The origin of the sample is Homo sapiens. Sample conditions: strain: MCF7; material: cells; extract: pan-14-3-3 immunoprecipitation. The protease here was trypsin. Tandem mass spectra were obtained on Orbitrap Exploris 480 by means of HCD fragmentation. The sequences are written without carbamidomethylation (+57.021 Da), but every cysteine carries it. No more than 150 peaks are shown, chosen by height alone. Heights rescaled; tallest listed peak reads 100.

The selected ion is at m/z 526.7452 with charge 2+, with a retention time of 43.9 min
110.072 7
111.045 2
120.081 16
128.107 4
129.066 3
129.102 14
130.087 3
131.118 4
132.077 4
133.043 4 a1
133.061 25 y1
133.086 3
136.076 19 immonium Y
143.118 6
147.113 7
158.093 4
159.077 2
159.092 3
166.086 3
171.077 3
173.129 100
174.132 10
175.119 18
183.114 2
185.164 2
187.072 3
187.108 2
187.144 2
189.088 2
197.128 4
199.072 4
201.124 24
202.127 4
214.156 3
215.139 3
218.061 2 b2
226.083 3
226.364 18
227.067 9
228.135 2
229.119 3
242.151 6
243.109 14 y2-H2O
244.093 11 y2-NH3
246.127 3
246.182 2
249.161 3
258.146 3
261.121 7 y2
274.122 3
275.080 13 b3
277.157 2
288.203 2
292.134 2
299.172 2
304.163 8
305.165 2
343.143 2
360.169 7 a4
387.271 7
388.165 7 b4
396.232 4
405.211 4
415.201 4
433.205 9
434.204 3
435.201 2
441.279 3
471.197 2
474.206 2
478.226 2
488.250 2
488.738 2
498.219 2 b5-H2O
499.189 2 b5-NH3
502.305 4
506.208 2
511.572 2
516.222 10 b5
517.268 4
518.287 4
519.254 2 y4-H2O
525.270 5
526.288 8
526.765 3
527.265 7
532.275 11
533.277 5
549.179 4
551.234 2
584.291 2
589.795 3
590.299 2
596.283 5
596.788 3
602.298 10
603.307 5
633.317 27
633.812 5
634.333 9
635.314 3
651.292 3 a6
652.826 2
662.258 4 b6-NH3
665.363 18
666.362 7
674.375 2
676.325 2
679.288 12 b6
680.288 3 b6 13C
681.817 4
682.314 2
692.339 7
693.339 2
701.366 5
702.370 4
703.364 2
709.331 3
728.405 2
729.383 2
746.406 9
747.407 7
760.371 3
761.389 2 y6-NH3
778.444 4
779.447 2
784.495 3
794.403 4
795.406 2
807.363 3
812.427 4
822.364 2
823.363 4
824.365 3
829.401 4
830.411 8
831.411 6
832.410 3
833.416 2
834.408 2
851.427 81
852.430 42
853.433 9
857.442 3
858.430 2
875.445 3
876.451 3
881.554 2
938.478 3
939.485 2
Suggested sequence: CGGIQYLQN
Assignment confidence: 99%
Close rivals: nothing close
Chemical formula: C44H69N13O15S
Calculated monoisotopic mass: 1051.4757 Da
Error: +0.2 ppm
Explained intensity: 16%
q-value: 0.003
Source protein: Unconventional myosin-VI (MYO6, Q9UM54)
Termini: one end was not made by the enzyme
Stretches of unproven order: C1-G2